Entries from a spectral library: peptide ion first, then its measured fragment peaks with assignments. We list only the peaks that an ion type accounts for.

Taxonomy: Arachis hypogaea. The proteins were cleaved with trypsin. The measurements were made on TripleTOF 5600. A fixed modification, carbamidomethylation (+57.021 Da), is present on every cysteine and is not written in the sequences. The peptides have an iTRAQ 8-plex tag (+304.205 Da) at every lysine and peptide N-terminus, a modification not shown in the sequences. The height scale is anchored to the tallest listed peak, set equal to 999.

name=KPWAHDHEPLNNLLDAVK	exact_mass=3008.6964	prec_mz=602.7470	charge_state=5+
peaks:
<peak mz="249.096" i="57"/> [internal HE-H2O]
<peak mz="256.146" i="79"/> [internal PW-CO]
<peak mz="267.107" i="73"/> [internal HE]
<peak mz="284.138" i="68"/> [internal PW]
<peak mz="305.212" i="166"/> [cleaved tag]
<peak mz="342.174" i="59"/> [internal LNN]
<peak mz="382.137" i="93"/> [internal DHE]
<peak mz="451.314" i="999"/> [y(1)]
<peak mz="519.190" i="70"/> [internal HDHE]
<peak mz="550.379" i="160"/> [y(2)]
<peak mz="621.427" i="169"/> [y(3)]
<peak mz="736.449" i="423"/> [y(4)]
<peak mz="737.506" i="686"/> [b(1)]
<peak mz="740.932" i="108"/> [b(7)^2]
<peak mz="1091.682" i="110"/> [b(4)]
<peak mz="1343.766" i="257"/> [b(6)]
<peak mz="1452.835" i="98"/> [a(7)]
<peak mz="1480.819" i="110"/> [b(7)]
<peak mz="1609.861" i="254"/> [b(8)]
<peak mz="1706.945" i="133"/> [b(9)]
<peak mz="1820.027" i="122"/> [b(10)]
<peak mz="1934.038" i="158"/> [b(11)]
<peak mz="2020.089" i="59"/> [a(12)]
<peak mz="2030.065" i="74"/> [b(12)-H2O]
<peak mz="2048.086" i="392"/> [b(12)]
END
Probability correct: 99%

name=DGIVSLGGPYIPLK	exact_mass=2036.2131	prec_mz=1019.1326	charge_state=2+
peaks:
<peak mz="420.241" i="321"/> [b(1)]
<peak mz="451.320" i="177"/> [y(1)]
<peak mz="477.254" i="127"/> [b(2)]
<peak mz="562.350" i="167"/> [a(3)]
<peak mz="590.353" i="270"/> [b(3)]
<peak mz="661.460" i="999"/> [y(3)]
<peak mz="689.408" i="120"/> [b(4)]
<peak mz="758.438" i="106"/> [b(5)-H2O]
<peak mz="776.439" i="166"/> [b(5)]
<peak mz="889.530" i="80"/> [b(6)]
<peak mz="946.558" i="240"/> [b(7)]
<peak mz="1003.588" i="136"/> [b(8)]
<peak mz="1034.673" i="123"/> [y(6)]
<peak mz="1091.681" i="102"/> [y(7)]
<peak mz="1148.704" i="157"/> [y(8)]
<peak mz="1263.674" i="96"/> [b(10)]
<peak mz="1348.806" i="186"/> [y(10)]
<peak mz="1376.797" i="144"/> [b(11)]
END
Probability correct: 99%

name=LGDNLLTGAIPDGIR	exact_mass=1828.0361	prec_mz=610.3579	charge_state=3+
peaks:
<peak mz="305.212" i="496"/> [cleaved tag]
<peak mz="328.201" i="166"/> [y(3)-NH3]
<peak mz="345.223" i="798"/> [y(3)]
<peak mz="418.289" i="393"/> [b(1)]
<peak mz="540.278" i="318"/> [y(5)-NH3]
<peak mz="557.310" i="806"/> [y(5)]
<peak mz="590.352" i="642"/> [b(3)]
<peak mz="604.357" i="205"/> [p-H2O^3]
<peak mz="676.400" i="301"/> [a(4)]
<peak mz="704.390" i="999"/> [b(4)]
<peak mz="741.428" i="175"/> [y(7)]
<peak mz="789.477" i="153"/> [a(5)]
<peak mz="799.456" i="185"/> [b(5)-H2O]
<peak mz="817.476" i="185"/> [b(5)]
<peak mz="899.500" i="426"/> [y(9)]
<peak mz="930.575" i="183"/> [b(6)]
<peak mz="1012.595" i="166"/> [y(10)]
END
Probability correct: 99%